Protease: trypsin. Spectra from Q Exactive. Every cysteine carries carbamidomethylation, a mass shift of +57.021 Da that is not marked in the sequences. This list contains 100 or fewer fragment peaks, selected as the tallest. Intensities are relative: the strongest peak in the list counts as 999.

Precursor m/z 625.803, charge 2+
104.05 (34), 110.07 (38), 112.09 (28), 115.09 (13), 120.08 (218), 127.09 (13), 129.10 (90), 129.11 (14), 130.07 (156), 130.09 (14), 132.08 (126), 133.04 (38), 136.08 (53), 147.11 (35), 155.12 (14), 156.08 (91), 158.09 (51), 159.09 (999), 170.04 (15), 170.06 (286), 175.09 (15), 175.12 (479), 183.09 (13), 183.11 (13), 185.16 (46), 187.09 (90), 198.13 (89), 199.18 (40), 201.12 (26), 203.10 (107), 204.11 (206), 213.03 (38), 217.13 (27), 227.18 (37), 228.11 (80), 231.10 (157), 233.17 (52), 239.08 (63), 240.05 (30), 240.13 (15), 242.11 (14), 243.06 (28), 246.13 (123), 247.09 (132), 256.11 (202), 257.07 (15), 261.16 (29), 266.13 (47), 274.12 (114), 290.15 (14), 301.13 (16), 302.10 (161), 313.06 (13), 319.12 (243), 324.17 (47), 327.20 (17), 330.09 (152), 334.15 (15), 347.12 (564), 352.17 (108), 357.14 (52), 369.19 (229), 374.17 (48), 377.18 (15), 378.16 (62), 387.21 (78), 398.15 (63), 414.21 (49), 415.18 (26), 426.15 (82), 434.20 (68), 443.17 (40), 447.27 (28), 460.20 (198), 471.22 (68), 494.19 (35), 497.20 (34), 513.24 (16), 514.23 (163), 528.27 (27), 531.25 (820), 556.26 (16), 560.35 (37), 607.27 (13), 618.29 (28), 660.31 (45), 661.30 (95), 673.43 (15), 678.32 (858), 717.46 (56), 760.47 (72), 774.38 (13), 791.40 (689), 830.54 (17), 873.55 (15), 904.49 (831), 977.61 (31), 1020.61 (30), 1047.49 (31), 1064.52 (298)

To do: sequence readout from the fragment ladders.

Precursor: m/z 625.803; charge: 2+; neutral mass: 1249.591 Da.

y ladder, starting at 19.018 for water plus a proton, read from the C-terminus:
y1 175.12: +156.10 = R
y2 290.15: +115.03 = D
y3 377.18: +87.03 = S
y4 434.20: +57.02 = G
y5 531.25: +97.05 = P
y6 678.32: +147.07 = F
y7 791.40: +113.08 = L/I
y8 904.49: +113.09 = L/I
y9 1064.52: +160.03 = C(+57.02)
MH+ minus the last y ion: 186.08 = W

Starting from a proton (1.007), the b series reads from the N-terminus:
b2 347.12: +346.11 = a gap consistent with C(+57.02) + W
b3 460.20: +113.08 = L/I

matched_peptide = WCLIFPGSDR; calculated_mass = 1249.591 Da. The mass differences alone cannot distinguish L from I.

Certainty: confident
Peaks accounted for: imm. W (159.09); y6 (678.32); y8 (904.49); y5 (531.25); y7 (791.40); b2 (347.12); y1 (175.12); y9 (1064.52); a2 (319.12); imm. F (120.08); b3 (460.20); y5-NH3 (514.23); CL-CO internal (246.13); CL internal (274.12); y6-NH3 (661.30); CLI internal (387.21); y4 (434.20); PGSD internal (357.14); IF-CO internal (233.17); y1-NH3 (158.09); y5^2 (266.13); y6-H2O (660.31); LI-CO internal (199.18); imm. C(cam) (133.04); LI internal (227.18); y9-NH3 (1047.49); IF internal (261.16); imm. R-NH3 (112.09); y5-H2O (513.24); y3 (377.18); PGS internal (242.11); y2 (290.15); imm. R (129.11); y7-NH3 (774.38)